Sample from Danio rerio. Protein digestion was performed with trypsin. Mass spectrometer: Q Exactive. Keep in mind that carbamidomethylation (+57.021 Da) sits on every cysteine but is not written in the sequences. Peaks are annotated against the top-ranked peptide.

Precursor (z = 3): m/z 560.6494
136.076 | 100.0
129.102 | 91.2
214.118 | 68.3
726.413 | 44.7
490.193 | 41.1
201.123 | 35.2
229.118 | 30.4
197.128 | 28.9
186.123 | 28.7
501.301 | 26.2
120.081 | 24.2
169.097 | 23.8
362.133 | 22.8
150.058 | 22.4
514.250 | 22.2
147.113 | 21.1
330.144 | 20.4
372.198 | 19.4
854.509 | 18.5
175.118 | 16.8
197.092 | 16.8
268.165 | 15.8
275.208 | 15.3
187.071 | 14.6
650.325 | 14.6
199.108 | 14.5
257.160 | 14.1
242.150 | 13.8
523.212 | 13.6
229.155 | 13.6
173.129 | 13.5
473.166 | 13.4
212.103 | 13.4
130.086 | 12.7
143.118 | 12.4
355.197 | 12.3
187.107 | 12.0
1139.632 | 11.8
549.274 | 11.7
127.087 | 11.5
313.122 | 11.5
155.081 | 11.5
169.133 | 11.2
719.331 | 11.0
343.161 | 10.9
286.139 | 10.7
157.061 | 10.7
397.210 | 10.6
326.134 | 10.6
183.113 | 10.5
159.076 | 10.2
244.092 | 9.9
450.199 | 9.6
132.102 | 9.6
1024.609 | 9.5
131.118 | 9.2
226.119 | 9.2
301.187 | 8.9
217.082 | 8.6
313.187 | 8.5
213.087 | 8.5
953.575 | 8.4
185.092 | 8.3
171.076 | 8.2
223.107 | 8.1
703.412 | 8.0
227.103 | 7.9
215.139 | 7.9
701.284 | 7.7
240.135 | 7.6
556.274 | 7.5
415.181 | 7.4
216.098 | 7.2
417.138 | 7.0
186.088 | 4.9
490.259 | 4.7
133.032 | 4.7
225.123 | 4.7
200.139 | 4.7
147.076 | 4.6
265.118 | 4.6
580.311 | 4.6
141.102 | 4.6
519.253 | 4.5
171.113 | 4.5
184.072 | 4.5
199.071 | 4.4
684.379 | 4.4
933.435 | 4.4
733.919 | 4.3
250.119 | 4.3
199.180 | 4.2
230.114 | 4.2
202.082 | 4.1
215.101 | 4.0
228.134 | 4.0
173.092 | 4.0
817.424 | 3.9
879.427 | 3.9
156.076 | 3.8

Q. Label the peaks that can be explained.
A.
129.102: y1-H2O+
214.118: b2+
726.413: y6+
186.123: a2+
501.301: y4+
147.113: y1+
854.509: y7+
197.092: b2-NH3+
275.208: y2+
242.150: y4-H2O++
130.086: y1-NH3+
355.197: y6-NH3++
1139.632: y10+
343.161: int. NVE
286.139: int. VDA
1024.609: y9+
313.187: b3+
953.575: y8+
415.181: int. EVDA
580.311: int. PQPEK
684.379: y12++
733.919: y13++

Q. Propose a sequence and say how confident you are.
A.
#1 VNVEVDAVKPQPEKK, 0.99

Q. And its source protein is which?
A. Titin isoform X1 (ttn.1, A0AC58GHJ4), residues 1070 to 1084.